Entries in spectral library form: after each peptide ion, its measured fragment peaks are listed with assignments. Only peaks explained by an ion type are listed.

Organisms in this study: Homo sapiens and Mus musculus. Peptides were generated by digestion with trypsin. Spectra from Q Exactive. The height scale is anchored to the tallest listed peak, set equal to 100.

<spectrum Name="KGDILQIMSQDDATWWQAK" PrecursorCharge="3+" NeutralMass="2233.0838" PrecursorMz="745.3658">
<mass_to_charge>155.081 159.092 173.092 200.103 200.139 201.123 216.098 217.136 218.150 219.151 242.150 244.092 245.131 315.144 328.195 329.181 331.124 346.209 414.234 446.151 527.322 532.288 638.356 655.378 718.365 768.463 819.417 890.450 899.503 986.542 1005.479 1120.505 1231.549 1335.595</mass_to_charge>
<abundance>9 54 9 9 12 26 50 11 60 10 17 14 10 9 21 22 13 30 20 16 31 72 15 63 45 100 46 26 46 12 28 41 10 24</abundance>
<ann>"internal AT-18" "immonium W" "internal AT" "internal QA" "y2-18" "y2-17" "internal SQ" "internal IM-28" "y2" "y2 13C" "internal LQ" "internal QD" "internal IM" "internal WQ" "b6(2+)" "y3-17" "internal SQD" "y3" "b4" "internal SQDD" "b5" "y4" "b6-17" "b6" "y5" "b7" "y6" "y7" "b8" "b9" "y8" "y9" "y10-17" "y11"</ann>
</spectrum>
P(correct): 99%

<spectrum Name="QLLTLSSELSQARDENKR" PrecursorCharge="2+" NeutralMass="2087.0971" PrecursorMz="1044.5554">
<mass_to_charge>175.119 214.155 242.150 303.213 355.233 417.257 438.271 439.256 546.299 551.352 608.824 643.313 661.324 817.422 867.435 923.984 957.510 1016.511 1035.554 1036.046 1086.536 1216.635 1427.776 1502.721 1542.813 1615.802 1671.870 1716.855 1896.954 1913.994</mass_to_charge>
<abundance>31 1 3 2 3 6 1 1 14 1 4 1 3 1 1 1 1 1 44 100 1 2 1 2 9 2 3 1 2 13</abundance>
<ann>"y1" "a2" "b2" "y2" "b3" "y3" "b4-18" "b4-17" "y4" "b5-18" "y10(2+)" "y5-18" "y5" "y6" "y15(2+)" "y16(2+)" "b17(2+)" "y8" "precursor-18(2+)" "precursor-17(2+)" "y9-17" "y10" "b13" "y13-17" "b14" "y14-17" "b15" "y15-17" "b17-17" "b17"</ann>
</spectrum>
P(correct): 99%

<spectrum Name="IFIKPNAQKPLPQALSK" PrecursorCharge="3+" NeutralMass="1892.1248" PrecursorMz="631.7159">
<mass_to_charge>147.113 233.165 234.144 261.160 283.140 297.155 410.239 539.294 594.021 594.357 643.378 696.405 760.452 760.954 816.994 853.514 890.535 891.030 912.530</mass_to_charge>
<abundance>31 91 22 76 20 12 11 29 10 16 76 66 25 30 25 100 11 15 16</abundance>
<ann>"y1" "a2" "y2" "b2" "internal PNA" "internal PQA" "internal LPQA" "internal PNAQK" "y16(3+)" "y16(3+) 13C" "y6" "y13(2+)" "y14(2+)" "y14(2+) 13C" "y15(2+)" "y8" "y16(2+)" "y16(2+) 13C" "b8"</ann>
</spectrum>
P(correct): 99%

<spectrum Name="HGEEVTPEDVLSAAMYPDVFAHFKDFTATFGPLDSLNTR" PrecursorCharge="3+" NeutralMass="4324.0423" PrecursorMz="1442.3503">
<mass_to_charge>306.119 324.130 453.172 524.246 552.241 590.325 625.292 635.278 653.289 673.817 718.339 879.377 915.493 972.511 994.411 1034.018 1069.533 1093.475 1119.581 1143.076 1192.609 1206.561 1220.622 1272.096 1291.673 1293.599 1298.650 1336.131 1364.639 1380.188 1392.714 1393.656 1435.674 1436.351 1436.684 1445.700 1481.217 1517.718 1539.780 1560.249 1560.752 1566.715 1616.798 1654.813 1666.328 1729.774 1782.906 1828.379 1836.882 1868.369 1887.406 1941.857</mass_to_charge>
<abundance>10 17 37 19 75 78 9 50 100 9 8 8 13 33 33 18 8 17 15 8 25 22 19 10 15 8 43 11 10 15 13 17 13 20 62 12 12 16 30 12 29 16 14 23 18 32 18 11 57 9 24 11</abundance>
<ann>"b3-18" "b3" "b4" "a5" "b5" "y5" "a6" "b6-18" "b6" "b13-18(2+)" "b14(2+)" "b8" "y8" "y9" "b9" "y18(2+)" "y19(2+)" "b10" "y10" "y20(2+)" "y21(2+)" "b11" "y11" "b23(2+)" "y12" "b12" "y23(2+)" "b24(2+)" "b13" "y24(2+)" "y13" "b25(2+)" "b14" "precursor-18(3+)" "precursor-17(3+)" "y25(2+)" "y26(2+)" "b27(2+)" "y14" "y28(2+)" "y28(2+) 13C" "b15" "y29(2+)" "y15" "y30(2+)" "b16" "y16" "y33-17(2+)" "y33(2+)" "b34(2+)" "y34(2+)" "b18"</ann>
</spectrum>
P(correct): 99%